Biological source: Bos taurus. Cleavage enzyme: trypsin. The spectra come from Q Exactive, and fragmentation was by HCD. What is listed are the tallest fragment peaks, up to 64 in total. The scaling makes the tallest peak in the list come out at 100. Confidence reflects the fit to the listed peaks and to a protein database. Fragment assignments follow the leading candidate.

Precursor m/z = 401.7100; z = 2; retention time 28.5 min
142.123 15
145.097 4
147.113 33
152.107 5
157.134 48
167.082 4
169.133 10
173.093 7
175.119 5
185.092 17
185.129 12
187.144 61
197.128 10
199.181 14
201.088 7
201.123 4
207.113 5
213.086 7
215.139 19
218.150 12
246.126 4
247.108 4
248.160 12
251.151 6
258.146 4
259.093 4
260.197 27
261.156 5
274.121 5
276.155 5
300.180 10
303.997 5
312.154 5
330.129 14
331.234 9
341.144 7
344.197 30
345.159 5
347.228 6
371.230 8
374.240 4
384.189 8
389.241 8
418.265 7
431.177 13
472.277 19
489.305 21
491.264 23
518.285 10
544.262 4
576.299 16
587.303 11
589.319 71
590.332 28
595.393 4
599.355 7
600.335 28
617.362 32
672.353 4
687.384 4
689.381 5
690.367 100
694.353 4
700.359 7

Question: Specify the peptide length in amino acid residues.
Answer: Length: 7 residues.

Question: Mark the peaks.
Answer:
147.113 → y1 +K
218.150 → y2 +A
331.234 → y3 +L
491.264 → y4 +C[Carbamidomethyl]
590.332 → y5 +V
687.384 → y6 +P
344.197 → y6++
213.086 → b2 +DP
312.154 → b3 +V
201.123 → y2-NH3
185.092 → a2

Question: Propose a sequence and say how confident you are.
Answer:
1. DPVC[Carbamidomethyl]LAK [99%]

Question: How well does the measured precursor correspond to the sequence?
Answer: Calculated m/z: 401.7100; error: 0.0 ppm.

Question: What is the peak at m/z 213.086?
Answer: At m/z 213.086: b2, corresponding to the first 2 residues (DP), charge 1+.

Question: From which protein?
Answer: ferroxidase (CP, A0A3Q1NJB1), residues 526 to 532.

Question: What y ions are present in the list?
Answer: y1, y2, y3, y4, y5 and y6.